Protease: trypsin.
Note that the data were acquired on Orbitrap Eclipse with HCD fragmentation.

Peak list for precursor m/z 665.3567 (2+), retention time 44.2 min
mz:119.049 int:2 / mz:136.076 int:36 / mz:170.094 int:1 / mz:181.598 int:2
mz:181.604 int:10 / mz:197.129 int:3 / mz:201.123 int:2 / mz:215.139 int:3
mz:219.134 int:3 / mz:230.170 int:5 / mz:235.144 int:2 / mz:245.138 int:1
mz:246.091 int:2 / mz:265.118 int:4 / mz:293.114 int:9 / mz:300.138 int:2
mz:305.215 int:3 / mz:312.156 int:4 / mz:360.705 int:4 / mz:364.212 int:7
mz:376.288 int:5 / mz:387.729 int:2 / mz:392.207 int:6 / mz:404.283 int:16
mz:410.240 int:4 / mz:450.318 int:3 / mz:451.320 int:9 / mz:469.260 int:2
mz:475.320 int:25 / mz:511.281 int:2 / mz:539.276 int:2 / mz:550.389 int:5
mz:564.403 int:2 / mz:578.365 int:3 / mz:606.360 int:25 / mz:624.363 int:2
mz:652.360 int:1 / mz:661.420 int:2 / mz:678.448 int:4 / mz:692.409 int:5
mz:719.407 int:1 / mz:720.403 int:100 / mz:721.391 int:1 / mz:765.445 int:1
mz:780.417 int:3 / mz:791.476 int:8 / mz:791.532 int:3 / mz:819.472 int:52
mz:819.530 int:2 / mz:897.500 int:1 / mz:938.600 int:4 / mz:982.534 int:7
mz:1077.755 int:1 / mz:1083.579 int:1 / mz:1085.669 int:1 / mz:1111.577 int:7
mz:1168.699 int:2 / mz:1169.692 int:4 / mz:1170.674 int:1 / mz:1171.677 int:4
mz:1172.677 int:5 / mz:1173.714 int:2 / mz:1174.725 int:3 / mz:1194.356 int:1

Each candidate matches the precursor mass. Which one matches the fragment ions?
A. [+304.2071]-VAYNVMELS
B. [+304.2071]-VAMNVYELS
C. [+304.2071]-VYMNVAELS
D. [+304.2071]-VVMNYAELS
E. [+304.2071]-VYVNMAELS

The answer is B.

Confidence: confident, 99%
Explained peaks:
* 136.08 = immonium Y
* 201.12 = y2-18
* 219.13 = y2
* 246.09 = int(MN)
* 265.12 = int(YE-28)
* 293.11 = int(YE)
* 305.22 = cleaved tag
* 376.29 = a1
* 404.28 = b1
* 475.32 = b2
* 578.37 = a3
* 606.36 = b3
* 692.41 = a4
* 720.40 = b4
* 791.48 = a5
* 819.47 = b5
* 982.53 = b6
* 1083.58 = a7
* 1111.58 = b7